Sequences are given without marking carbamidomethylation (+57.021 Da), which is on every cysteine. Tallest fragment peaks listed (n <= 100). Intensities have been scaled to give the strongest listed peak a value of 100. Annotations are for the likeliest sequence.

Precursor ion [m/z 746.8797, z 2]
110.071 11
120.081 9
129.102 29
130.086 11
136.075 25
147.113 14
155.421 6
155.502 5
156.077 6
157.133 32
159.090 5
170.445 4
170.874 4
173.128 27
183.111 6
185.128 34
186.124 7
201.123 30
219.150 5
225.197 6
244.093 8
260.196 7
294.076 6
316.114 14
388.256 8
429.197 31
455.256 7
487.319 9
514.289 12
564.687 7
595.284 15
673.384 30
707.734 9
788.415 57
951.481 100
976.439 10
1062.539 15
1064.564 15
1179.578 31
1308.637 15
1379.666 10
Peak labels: 129.102 = y1-H2O | 130.086 = y1-NH3 | 136.075 = immonium Y | 147.113 = y1 | 157.133 = a2 | 185.128 = b2 | 316.114 = int AED | 388.256 = y3 | 429.197 = b4 | 487.319 = y4 | 673.384 = y6 | 788.415 = y7 | 951.481 = y8 | 1064.564 = y9 | 1179.578 = y10 | 1308.637 = y11 | 1379.666 = y12
Proposed peptides:
- LAEDLYDGQ[+0.9840]VLQK	98%
PTMs: deamidation on Q9
Molecular formula: C66H105N15O24
Calculated monoisotopic mass: 1491.7457 Da
Precursor error: -0.6 ppm
Explained intensity: 67%
Bond coverage: 10 of 12
Species: Homo sapiens
Measured neutral mass: 1491.745 Da

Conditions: The sample was obtained from Homo sapiens. The method of fragmentation was HCD.